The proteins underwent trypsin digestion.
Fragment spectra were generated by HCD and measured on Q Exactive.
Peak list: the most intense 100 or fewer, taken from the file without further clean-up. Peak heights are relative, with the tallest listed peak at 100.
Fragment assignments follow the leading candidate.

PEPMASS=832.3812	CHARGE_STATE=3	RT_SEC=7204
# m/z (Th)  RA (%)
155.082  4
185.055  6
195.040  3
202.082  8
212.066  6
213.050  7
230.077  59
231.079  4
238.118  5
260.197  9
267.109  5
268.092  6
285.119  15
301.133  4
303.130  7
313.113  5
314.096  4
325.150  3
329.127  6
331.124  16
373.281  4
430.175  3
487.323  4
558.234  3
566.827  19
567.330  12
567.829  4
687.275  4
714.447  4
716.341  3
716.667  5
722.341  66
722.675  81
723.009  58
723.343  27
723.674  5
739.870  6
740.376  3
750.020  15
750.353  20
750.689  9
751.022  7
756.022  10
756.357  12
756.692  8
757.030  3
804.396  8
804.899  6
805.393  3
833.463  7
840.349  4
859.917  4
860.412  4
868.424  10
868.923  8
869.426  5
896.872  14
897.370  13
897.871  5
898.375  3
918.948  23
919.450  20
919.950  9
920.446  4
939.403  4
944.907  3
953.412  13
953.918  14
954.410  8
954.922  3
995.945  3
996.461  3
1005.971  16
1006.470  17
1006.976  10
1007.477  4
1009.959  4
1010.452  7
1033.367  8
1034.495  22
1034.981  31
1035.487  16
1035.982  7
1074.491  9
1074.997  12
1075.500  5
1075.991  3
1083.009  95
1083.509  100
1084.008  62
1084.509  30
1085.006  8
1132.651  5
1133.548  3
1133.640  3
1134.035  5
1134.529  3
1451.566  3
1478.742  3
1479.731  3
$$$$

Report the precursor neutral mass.
From (m/z − 1.00728) × 3 we get 2494.122 Da.

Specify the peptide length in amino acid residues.
A total of 21 residues.

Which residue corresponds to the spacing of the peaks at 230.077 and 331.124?
With a residue mass of 101.048, threonine (T) matches the gap of 101.047.

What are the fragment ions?
155.082  internal PG
202.082  a2
212.066  b2-H2O
213.050  b2-NH3
230.077  b2
231.079  b2+i
260.197  y2
303.130  a3
313.113  b3-H2O
314.096  b3-NH3
329.127  internal PGC(pam)
331.124  b3
373.281  y3
430.175  internal TPGC(pam)
487.323  y4
558.234  internal PGC(pam)TQ
566.827  y9(2+)
567.330  y9(2+)+i
567.829  y9(2+)+2i
687.275  internal PGC(pam)TQE
714.447  y6
722.341  y18(3+)
722.675  y18(3+)+i
723.009  y18(3+)+2i
723.343  y18(3+)+3i
739.870  y12(2+)
740.376  y12(2+)+i
756.022  y19(3+)
756.357  y19(3+)+i
756.692  y19(3+)+2i
757.030  y19(3+)+3i
804.396  y13(2+)
804.899  y13(2+)+i
859.917  y14-NH3(2+)
860.412  y14-NH3(2+)+i
868.424  y14(2+)
868.923  y14(2+)+i
869.426  y14(2+)+2i
918.948  y15(2+)
919.450  y15(2+)+i
919.950  y15(2+)+2i
920.446  y15(2+)+3i
1005.971  y16(2+)
1006.470  y16(2+)+i
1006.976  y16(2+)+2i
1007.477  y16(2+)+3i
1074.491  y18-NH3(2+)
1074.997  y18-NH3(2+)+i
1075.500  y18-NH3(2+)+2i
1083.009  y18(2+)
1083.509  y18(2+)+i
1084.008  y18(2+)+2i
1084.509  y18(2+)+3i
1132.651  y9
1478.742  y12

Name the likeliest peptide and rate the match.
  DNTPGC(pam)TQEAC(cam)DFRDNLNLLK | 0.90